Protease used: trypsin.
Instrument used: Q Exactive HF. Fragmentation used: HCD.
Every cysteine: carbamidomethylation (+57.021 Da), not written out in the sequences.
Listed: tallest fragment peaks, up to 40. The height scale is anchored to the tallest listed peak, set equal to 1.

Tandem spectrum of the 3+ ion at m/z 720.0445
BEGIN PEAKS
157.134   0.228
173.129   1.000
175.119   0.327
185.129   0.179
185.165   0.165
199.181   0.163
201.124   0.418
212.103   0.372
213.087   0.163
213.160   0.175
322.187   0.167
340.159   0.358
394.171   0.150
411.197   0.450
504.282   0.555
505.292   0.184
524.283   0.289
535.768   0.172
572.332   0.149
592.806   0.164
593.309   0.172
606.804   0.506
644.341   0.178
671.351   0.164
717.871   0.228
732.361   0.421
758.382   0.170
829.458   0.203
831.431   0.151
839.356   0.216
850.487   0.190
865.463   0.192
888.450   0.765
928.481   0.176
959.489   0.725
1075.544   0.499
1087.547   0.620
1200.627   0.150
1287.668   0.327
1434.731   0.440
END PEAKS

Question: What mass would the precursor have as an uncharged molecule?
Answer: Multiplying (m/z − 1.00728) by 3 gives a neutral mass of 2157.112 Da.

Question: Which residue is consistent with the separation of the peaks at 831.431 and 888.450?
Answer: A difference of 57.019 is observed; it matches glycine (G), residue mass 57.021.

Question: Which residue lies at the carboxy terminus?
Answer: R (arginine).

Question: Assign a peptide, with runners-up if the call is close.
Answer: TVPNQAIFSIQAGVCHLFR [firm, 99%]

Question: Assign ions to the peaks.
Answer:
157.134	internal-AI-CO
173.129	a2
175.119	y1
185.129	internal-AI
201.124	b2
212.103	internal-PN
322.187	y2
340.159	internal-PNQ
411.197	internal-PNQA
524.283	internal-PNQAI
535.768	y9-NH3²⁺
572.332	y4
593.309	b6-H2O
644.341	y11²⁺
671.351	internal-PNQAIF
717.871	y12²⁺
732.361	y5
831.431	y6
888.450	y7
959.489	y8
1087.547	y9
1200.627	y10
1287.668	y11
1434.731	y12

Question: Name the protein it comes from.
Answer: Aspartate--tRNA ligase, cytoplasmic (pdam_00004900, A0A3M6TLW8, Pocillopora damicornis), residues 262 to 280; number of other genes with the same peptide: 1.

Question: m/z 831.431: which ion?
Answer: Ion: y6. m/z: 831.431. Corresponds to the last 6 residues (VCHLFR), charge 1+.